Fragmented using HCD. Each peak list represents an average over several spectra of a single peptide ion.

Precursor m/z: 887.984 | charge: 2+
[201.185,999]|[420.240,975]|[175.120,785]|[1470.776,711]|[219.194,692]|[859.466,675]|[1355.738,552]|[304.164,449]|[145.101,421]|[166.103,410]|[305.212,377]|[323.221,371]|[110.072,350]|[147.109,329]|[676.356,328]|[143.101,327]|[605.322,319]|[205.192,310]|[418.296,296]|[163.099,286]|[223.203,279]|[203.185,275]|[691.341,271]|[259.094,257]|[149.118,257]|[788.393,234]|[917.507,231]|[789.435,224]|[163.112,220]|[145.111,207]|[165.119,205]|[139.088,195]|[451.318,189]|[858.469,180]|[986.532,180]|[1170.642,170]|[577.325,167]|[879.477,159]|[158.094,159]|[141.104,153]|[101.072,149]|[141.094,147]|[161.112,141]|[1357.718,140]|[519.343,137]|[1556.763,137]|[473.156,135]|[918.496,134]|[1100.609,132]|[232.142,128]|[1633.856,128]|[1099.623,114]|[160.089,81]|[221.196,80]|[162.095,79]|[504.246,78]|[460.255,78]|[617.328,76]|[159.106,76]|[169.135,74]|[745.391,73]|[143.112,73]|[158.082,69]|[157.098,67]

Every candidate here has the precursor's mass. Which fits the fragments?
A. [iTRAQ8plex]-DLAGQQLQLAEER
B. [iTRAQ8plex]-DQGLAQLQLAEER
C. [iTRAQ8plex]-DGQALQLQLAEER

The answer is C.

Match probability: 99%
Fragment assignments:
  175.120 y1
  304.164 y2
  504.246 y4
  617.328 y5
  745.391 y6
  858.469 y7
  986.532 y8
  1099.623 y9
  1170.642 y10
  1355.738 y12
  420.240 b1
  605.322 b3
  676.356 b4
  789.435 b5
  917.507 b6
  158.094 y1-NH3
  577.325 a3
  879.477 prec-NH3^2
  101.072 Q immonium
  305.212 tag ion
  918.496 b6 isotope
  1100.609 y9 isotope